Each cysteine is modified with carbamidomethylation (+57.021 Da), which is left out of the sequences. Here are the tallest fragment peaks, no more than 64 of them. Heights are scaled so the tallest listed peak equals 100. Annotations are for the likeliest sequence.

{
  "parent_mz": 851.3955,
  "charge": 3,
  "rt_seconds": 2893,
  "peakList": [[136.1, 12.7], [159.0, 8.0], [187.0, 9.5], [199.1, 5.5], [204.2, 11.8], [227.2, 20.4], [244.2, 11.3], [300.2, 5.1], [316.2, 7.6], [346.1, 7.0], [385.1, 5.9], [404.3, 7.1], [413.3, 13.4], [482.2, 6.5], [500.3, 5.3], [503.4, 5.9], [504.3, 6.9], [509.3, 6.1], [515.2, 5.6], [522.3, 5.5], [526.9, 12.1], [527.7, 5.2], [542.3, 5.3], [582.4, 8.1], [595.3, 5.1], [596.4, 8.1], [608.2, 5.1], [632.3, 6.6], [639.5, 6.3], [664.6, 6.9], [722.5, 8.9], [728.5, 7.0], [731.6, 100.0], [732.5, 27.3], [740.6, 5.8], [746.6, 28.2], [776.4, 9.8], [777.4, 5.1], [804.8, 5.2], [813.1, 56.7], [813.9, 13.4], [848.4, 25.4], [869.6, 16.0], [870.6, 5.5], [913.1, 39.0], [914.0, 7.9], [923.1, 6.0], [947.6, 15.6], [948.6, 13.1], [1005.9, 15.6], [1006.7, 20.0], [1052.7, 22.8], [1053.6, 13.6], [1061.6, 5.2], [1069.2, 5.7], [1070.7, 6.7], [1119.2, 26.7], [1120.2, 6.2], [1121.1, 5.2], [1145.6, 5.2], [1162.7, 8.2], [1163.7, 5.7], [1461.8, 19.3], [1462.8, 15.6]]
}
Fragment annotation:
404.3 y3 +KTR
503.4 y4 +V
632.3 y5 +E
848.4 y7 +SE
947.6 y8 +V
1162.7 y10 +SQ
639.5 y11^2 +D
1461.8 y13 +PS
731.6 y13^2
813.1 y14^2 +Y
869.6 y15^2 +L
913.1 y16^2 +S
1005.9 y17^2 +W
1070.7 y18^2 +Q(deam)
1119.2 y19^2 +P
746.6 y19^3
187.0 b2 +AD
316.2 b3 +E
413.3 b4 +P
542.3 b5 +Q(deam)
728.5 b6 +W
1145.6 y10-NH3
722.5 y13-H2O^2
1061.6 y18-H2O^2
136.1 immonium Y
159.0 immonium W
1163.7 y10 13C
1462.8 y13 13C
Proposed sequence: ADEPQ(deam)WSLYPSDSQVSEEVKTR
Confidence: 0.90
PTMs: deamidation on Q5 | Calculated mass: 2551.1714 Da | Precursor mass error: -2.7 ppm | Cleavages seen: 15 of 21 | Source protein: Secretogranin-1 (CHGB, P05060) | Organism: Homo sapiens

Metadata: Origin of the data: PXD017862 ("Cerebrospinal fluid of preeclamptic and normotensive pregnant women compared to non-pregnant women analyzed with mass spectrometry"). The sample was obtained from Homo sapiens. Recorded for this sample: material: cerebrospinal fluid. Proteins were proteolysed with trypsin. The spectra come from Orbitrap Fusion Lumos, and fragmentation was by HCD. Fragment m/z values are accurate only to about 0.5.